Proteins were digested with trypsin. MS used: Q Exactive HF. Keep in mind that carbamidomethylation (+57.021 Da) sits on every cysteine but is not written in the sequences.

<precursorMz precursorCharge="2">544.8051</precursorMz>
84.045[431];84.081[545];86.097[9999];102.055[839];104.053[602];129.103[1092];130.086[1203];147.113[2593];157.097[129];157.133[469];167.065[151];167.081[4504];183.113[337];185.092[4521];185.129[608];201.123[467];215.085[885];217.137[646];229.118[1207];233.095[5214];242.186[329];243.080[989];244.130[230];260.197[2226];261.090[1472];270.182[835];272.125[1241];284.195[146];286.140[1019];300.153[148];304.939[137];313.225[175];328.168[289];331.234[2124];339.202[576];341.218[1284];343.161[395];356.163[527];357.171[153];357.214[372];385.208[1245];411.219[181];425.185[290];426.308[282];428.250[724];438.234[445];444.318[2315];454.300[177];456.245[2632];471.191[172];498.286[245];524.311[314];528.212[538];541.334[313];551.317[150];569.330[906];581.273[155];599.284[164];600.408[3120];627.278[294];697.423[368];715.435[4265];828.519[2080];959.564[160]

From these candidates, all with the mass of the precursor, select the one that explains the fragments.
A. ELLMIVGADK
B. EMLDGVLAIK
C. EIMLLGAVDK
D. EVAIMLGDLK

B, that is, EMLDGVLAIK.

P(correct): 0.99
What each peak is: 86.10 (imm L/I), 233.10 (a2), 715.44 (y7), 600.41 (y6), 147.11 (y1), 444.32 (y4), 260.20 (y2), 331.23 (y3), 828.52 (y8), 261.09 (b2), 341.22 (internal GVLA), 385.21 (internal LDGV), 272.13 (internal DGV), 229.12 (internal LD), 130.09 (y1-17), 129.10 (y1-18), 286.14 (internal LDG), 243.08 (b2-18), 102.06 (a1), 270.18 (internal GVL), 185.13 (internal LA), 104.05 (imm M), 84.08 (imm K-17), 528.21 (b5-18), 356.16 (b3-18), 157.13 (internal LA-28), 201.12 (internal LD-28), 84.05 (imm E-18), 697.42 (y7-18), 242.19 (y2-18), 627.28 (b6-18), 426.31 (y4-18), 313.23 (y3-18), 471.19 (b4-18), 959.56 (y9), 284.20 (internal VLA), 157.10 (internal GV)